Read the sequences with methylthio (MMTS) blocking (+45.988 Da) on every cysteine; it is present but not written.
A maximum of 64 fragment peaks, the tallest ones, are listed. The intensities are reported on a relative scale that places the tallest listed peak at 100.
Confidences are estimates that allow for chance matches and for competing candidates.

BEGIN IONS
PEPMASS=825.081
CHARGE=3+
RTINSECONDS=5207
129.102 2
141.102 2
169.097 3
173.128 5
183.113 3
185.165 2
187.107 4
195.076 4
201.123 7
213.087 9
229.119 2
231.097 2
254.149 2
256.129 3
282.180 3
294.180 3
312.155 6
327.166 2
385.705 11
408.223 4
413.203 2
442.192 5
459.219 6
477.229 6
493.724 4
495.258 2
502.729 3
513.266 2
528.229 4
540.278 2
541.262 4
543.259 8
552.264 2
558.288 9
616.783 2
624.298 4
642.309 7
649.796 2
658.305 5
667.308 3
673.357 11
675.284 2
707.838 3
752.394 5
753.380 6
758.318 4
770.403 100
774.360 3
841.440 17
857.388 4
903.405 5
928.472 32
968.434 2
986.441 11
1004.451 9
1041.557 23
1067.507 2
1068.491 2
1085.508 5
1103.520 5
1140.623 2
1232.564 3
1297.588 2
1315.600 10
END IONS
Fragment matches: y1-H2O 129.102 | b2-H2O 169.097 | internal TV-CO 173.128 | internal TV-H2O 183.113 | b2 187.107 | internal TV 201.123 | internal TE-H2O 213.087 | internal VE 229.119 | internal TE 231.097 | b3-H2O 256.129 | internal PPV 294.180 | b4-H2O 327.166 | y7²⁺ 385.705 | internal PPVN 408.223 | b5-NH3 442.192 | b5 459.219 | y4 477.229 | internal PPVNS 495.258 | b6-H2O 540.278 | b6-NH3 541.262 | b6 558.288 | internal PPVNSE 624.298 | y6 673.357 | y7-H2O 752.394 | y7-NH3 753.380 | y7 770.403 | b8 774.360 | y8 841.440 | b9 903.405 | y9 928.472 | b10-H2O 986.441 | b10 1004.451 | y10 1041.557 | b11-H2O 1085.508 | b11 1103.520 | y11 1140.623 | b12 1232.564 | b13-H2O 1315.600
Best match: VSSANVDTETVETVISAPPVNSEK - 99%
Formula: C104H173N27O42; Calculated mass: 2472.2231 Da; Matched intensity: 80%; Cleavages seen: 15 of 23; Protein match: Uncharacterized protein (AXG93_1823s1020, A0A176VWK6); Protein positions: 1062-1085; Precursor neutral mass: 2472.221 Da

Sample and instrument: Sample organism: Marchantia polymorpha. Enzyme used for proteolysis: trypsin. Recorded with HCD fragmentation (instrument: Orbitrap Exploris 480).